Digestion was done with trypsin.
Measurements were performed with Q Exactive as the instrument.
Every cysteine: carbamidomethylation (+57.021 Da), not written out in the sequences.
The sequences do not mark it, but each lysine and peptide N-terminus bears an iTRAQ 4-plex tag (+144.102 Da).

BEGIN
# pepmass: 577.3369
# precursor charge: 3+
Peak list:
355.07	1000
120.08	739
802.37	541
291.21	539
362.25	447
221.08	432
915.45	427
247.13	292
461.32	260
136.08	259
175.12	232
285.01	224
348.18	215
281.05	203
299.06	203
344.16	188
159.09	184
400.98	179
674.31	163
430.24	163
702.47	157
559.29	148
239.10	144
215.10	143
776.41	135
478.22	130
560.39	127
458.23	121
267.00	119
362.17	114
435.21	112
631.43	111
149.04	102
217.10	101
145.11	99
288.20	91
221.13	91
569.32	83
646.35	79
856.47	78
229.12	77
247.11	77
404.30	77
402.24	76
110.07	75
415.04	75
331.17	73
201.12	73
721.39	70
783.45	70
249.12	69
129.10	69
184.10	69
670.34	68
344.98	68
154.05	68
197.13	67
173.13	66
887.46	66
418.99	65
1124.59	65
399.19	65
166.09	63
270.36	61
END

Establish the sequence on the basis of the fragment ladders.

Precursor: m/z 577.3369; charge: 3+; neutral mass: 1728.989 Da.

The y-ion series, read from the C-terminus, with a start of 19.018 (water plus a proton):
y1 291.21: +272.19 = K(+144.10)
y2 362.25: +71.04 = A
y3 461.32: +99.07 = V
y4 560.39: +99.07 = V
y5 631.43: +71.04 = A
y6 702.47: +71.04 = A
Last y -> MH+ (whole peptide): 1027.53 = a gap (residues unknown)

b ladder as read from the N-terminus, with a proton (1.007) as the base:
b ion 430.24: +429.23 = perhaps E + R, or V + W, after taking off the terminal +144.10 (order unknown)
b ion 559.29: +129.05 = E
b ion 674.31: +115.02 = D
b ion 802.37: +128.06 = Q
b ion 915.45: +113.08 = L/I

Between the cleavages of b 915.45 and y 702.47, by the precursor mass: 113.08 = L/I

What the steps support is [429.23 Da]EDQLLAAVVAK; they leave the rest open. L = Leu or Ile.

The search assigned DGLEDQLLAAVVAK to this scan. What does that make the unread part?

429.23: [+144.1021]-DGL, 429.235 by calculation
Peptide mass: 1728.987 Da (calculated).

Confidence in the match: 0.99
Peaks accounted for:
145.11,tag ion
291.21,y1
362.25,y2
402.24,a3
430.24,b3
461.32,y3
559.29,b4
560.39,y4
631.43,y5
674.31,b5
702.47,y6
802.37,b6
887.46,a7
915.45,b7